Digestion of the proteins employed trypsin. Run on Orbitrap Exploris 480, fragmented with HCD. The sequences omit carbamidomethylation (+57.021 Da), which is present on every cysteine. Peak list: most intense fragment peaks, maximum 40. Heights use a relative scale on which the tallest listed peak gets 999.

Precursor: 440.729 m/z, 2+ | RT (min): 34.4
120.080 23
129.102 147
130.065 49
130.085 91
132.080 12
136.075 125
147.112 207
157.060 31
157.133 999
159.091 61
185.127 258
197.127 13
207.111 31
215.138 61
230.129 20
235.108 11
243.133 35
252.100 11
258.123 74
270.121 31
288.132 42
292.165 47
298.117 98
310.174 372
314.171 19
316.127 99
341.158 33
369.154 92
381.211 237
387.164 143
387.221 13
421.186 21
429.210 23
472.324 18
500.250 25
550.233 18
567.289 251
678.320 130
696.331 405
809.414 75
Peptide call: ALEWAYK (0.99)
Elemental formula: C43H61N9O11 | Bond coverage: 6 of 6 | Neutral mass: 879.443 Da | Stretches of unproven order: none
Peak annotations:
* 129.102 = y1-H2O
* 130.085 = y1-NH3
* 136.075 = imm. Y
* 147.112 = y1
* 157.133 = a2
* 159.091 = imm. W
* 185.127 = b2
* 207.111 = internal AY-CO
* 215.138 = internal LE-CO
* 230.129 = internal WA-CO
* 235.108 = internal AY
* 243.133 = internal LE
* 258.123 = internal WA
* 288.132 = internal EW-CO
* 292.165 = y2-H2O
* 298.117 = internal EW-H2O
* 310.174 = y2
* 314.171 = b3
* 316.127 = internal EW
* 369.154 = internal EWA-H2O
* 381.211 = y3
* 387.164 = internal EWA
* 421.186 = internal WAY
* 429.210 = internal LEW
* 500.250 = b4
* 567.289 = y4
* 678.320 = y5-H2O
* 696.331 = y5
* 809.414 = y6